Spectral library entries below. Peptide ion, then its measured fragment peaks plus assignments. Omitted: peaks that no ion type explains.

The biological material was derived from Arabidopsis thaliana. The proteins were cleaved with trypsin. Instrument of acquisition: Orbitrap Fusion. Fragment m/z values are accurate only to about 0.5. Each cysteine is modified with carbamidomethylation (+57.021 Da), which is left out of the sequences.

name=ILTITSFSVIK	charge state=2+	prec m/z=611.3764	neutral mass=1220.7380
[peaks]
120.1;350 (immonium F),
129.1;94 (y(1)-H2O),
147.0;119 (y(1)),
199.2;928 (a(2)),
227.3;198 (b(2)),
260.1;116 (y(2)),
310.2;261 (b(3)-H2O),
328.1;181 (b(3)),
413.2;126 (a(4)),
423.2;124 (b(4)-H2O),
446.2;138 (y(4)),
447.9;105 (y(8)++),
489.3;442 (y(9)-H2O++),
593.4;174 (y(5)),
602.3;120 (p-H2O++),
680.3;276 (y(6)),
681.5;116 (y(6) isotope),
781.4;870 (y(7)),
782.5;319 (y(7) isotope),
894.4;261 (y(8)),
995.5;999 (y(9)),
1108.7;187 (y(10)),
1109.6;124 (y(10) isotope)
Assignment confidence: 99%

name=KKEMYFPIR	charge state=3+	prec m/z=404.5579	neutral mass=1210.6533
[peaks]
120.2;454 (immonium F),
129.1;97 (b(2)++),
136.1;432 (immonium Y),
157.1;105 (y(1)-H2O),
175.1;273 (y(1)),
193.1;173 (y(3)++),
288.2;104 (y(2)),
368.3;153 (b(3)-H2O or y(3)-NH3),
385.2;999 (y(3)),
519.3;27 (b(8)++),
532.3;168 (y(4)),
533.3;81 (y(4) isotope),
663.3;31 (b(5)-NH3),
680.4;51 (b(5)),
695.3;19 (y(5))
Assignment confidence: 99%